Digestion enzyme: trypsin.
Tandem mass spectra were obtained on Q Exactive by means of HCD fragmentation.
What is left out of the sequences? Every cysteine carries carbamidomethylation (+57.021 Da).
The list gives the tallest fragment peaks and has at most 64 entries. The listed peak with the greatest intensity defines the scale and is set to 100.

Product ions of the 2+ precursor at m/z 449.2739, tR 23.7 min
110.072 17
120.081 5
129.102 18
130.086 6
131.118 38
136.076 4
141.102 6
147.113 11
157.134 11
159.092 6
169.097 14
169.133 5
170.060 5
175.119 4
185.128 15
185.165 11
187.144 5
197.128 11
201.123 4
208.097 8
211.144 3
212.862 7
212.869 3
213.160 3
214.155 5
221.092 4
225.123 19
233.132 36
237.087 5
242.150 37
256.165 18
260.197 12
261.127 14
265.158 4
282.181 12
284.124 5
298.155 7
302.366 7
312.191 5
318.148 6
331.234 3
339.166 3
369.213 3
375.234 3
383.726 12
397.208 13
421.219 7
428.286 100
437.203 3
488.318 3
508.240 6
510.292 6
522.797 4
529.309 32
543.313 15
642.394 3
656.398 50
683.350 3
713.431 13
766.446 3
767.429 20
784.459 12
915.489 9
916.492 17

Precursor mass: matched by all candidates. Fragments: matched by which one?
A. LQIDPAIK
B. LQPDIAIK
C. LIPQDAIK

Option A: LQIDPAIK. Matched b and y ions: 8 for A, 6 for B and 4 for C.

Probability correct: 0.99
Annotated peaks: y4 = 428.286, y6 = 656.398, b2 = 242.150, y7-NH3 = 767.429, b2-NH3 = 225.123, y1-H2O = 129.102, internal AI = 185.128, y5 = 543.313, internal PA = 169.097, internal IDPA = 397.208, internal PAI = 282.181, y7-H2O^2 = 383.726, y7 = 784.459, y2 = 260.197, y1 = 147.113, internal AI-CO = 157.134, y1-NH3 = 130.086, internal PA-CO = 141.102, internal DPA = 284.124, a2 = 214.155, y3 = 331.234, y7-H2O = 766.446